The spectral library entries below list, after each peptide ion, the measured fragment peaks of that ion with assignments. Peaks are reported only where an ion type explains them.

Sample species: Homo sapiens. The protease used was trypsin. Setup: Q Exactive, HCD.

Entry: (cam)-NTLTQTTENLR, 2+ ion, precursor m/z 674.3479
101.071 -> 6 "Imm-Q"
102.055 -> 6 "Imm-E"
144.077 -> 30 "a1"
158.093 -> 5 "y1-NH3"
172.072 -> 6 "b1"
175.119 -> 40 "y1"
187.145 -> 5 "TL-CO internal"
200.139 -> 13 "NL-CO internal"
212.104 -> 5 "TQ-H2O internal"
215.139 -> 11 "TL internal"
228.133 -> 30 "NL internal"
230.113 -> 5 "TQ internal"
245.124 -> 39 "a2"
255.109 -> 100 "b2-H2O"
256.093 -> 11 "b2-NH3"
273.119 -> 72 "b2"
368.192 -> 26 "b3-H2O"
369.175 -> 6 "b3-NH3"
386.203 -> 5 "b3"
402.246 -> 17 "y3"
469.239 -> 5 "b4-H2O"
487.253 -> 5 "b4"
531.291 -> 6 "y4"
632.333 -> 29 "y5"
733.385 -> 47 "y6"
844.415 -> 5 "y7-NH3"
861.441 -> 47 "y7"
944.480 -> 5 "y8-H2O"
962.491 -> 99 "y8"
1057.560 -> 5 "y9-H2O"
1075.576 -> 72 "y9"
Reliability: fairly high